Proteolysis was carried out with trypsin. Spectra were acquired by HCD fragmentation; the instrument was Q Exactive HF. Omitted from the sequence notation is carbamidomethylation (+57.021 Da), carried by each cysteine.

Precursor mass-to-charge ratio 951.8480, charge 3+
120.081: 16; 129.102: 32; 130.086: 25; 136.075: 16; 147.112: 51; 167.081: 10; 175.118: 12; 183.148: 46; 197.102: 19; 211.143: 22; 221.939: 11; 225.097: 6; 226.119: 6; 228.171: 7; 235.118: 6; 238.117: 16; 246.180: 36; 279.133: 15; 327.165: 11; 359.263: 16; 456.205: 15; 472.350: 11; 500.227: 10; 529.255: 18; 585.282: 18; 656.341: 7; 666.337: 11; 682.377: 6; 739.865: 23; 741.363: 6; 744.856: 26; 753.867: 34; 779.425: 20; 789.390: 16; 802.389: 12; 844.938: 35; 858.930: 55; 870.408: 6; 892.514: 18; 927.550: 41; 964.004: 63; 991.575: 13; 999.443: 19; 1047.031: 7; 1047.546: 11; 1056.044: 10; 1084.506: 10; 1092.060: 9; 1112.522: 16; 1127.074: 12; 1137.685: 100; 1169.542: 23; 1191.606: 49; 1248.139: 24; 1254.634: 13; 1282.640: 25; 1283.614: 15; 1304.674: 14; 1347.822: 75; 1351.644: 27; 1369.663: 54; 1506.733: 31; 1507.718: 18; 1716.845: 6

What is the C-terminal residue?
It is lysine (K).

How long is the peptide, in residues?
Its length is 26 residues.

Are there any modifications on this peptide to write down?
No modifications to list.

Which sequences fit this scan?
RQQAQEEELGISHPIPLPSAAELLVK 0.99

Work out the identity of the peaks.
129.10: y1-18, 130.09: y1-17, 147.11: y1, 183.15: int(PI-28), 197.10: int(SH-28), 211.14: int(PI), 225.10: int(SH), 228.17: y2-18, 235.12: int(HP), 246.18: y2, 327.17: int(PSAA), 359.26: y3, 456.21: int(PSAAE), 472.35: y4, 500.23: b8(2+), 585.28: b10(2+), 741.36: b6, 744.86: b13-18(2+), 753.87: b13(2+), 802.39: b14(2+), 858.93: b15(2+), 870.41: b7, 927.55: y9, 964.00: b17(2+), 999.44: b8, 1047.03: b19-18(2+), 1047.55: b19-17(2+), 1056.04: b19(2+), 1112.52: b9, 1127.07: b21(2+), 1137.69: y11, 1169.54: b10, 1191.61: b22(2+), 1248.14: b23(2+), 1254.63: a11, 1282.64: b11, 1304.67: b24(2+), 1347.82: y13, 1351.64: b12-18, 1369.66: b12, 1506.73: b13, 1716.85: b15